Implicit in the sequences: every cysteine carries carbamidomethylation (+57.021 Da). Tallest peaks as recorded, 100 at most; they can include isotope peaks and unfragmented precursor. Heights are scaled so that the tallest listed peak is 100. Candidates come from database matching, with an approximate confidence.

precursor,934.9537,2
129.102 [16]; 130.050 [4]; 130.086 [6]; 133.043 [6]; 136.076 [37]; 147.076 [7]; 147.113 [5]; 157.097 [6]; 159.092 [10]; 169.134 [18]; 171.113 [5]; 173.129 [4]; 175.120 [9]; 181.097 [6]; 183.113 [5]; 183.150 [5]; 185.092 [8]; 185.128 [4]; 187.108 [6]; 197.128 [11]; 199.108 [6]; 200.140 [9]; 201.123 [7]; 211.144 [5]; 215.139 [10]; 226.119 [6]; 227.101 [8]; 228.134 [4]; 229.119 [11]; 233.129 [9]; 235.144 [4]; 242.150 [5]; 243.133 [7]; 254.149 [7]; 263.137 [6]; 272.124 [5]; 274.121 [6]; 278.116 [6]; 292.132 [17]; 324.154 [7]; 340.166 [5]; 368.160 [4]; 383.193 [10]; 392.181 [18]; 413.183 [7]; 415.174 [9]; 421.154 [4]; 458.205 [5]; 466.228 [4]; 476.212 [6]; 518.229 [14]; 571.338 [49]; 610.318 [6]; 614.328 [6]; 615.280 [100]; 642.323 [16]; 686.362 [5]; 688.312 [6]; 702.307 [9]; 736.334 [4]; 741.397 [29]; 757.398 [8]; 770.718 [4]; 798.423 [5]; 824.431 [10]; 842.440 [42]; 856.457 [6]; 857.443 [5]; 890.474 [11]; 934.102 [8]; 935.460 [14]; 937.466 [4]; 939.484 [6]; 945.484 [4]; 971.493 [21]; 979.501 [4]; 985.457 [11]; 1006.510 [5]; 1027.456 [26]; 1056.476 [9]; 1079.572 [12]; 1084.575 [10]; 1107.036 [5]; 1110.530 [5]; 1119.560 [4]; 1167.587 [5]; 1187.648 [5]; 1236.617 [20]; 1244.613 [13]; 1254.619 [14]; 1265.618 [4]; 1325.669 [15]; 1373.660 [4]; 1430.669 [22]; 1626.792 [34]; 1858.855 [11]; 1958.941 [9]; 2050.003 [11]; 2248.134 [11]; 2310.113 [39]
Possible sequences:
* YDLLHVTPPMSPPECL | 99%
Modified residues: only the fixed ones
Elemental formula: C84H129N19O25S2
Theoretical neutral mass: 1867.8848 Da
Mass error: +4.3 ppm
Intensity explained: 36%
Measured neutral mass: 1867.893 Da
Termini: one end was not made by the enzyme
Annotation: 133.043 (imm. C(cam)), 136.076 (imm. Y), 274.121 (y2-H2O), 292.132 (y2), 324.154 (internal PPE), 392.181 (b3), 413.183 (internal PPMS), 518.229 (y4), 614.328 (a5), 615.280 (y5), 642.323 (b5), 702.307 (y6), 741.397 (b6), 824.431 (b7-H2O), 842.440 (b7), 939.484 (b8), 1027.456 (y9), 1167.587 (b10), 1236.617 (b11-H2O), 1254.619 (b11)

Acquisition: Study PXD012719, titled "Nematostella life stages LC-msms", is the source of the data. Organism: Nematostella vectensis. The proteins were cleaved with trypsin. Tandem mass spectra were obtained on Q Exactive. Where isotope peaks gave a fragment's charge, it was converted to its singly charged m/z.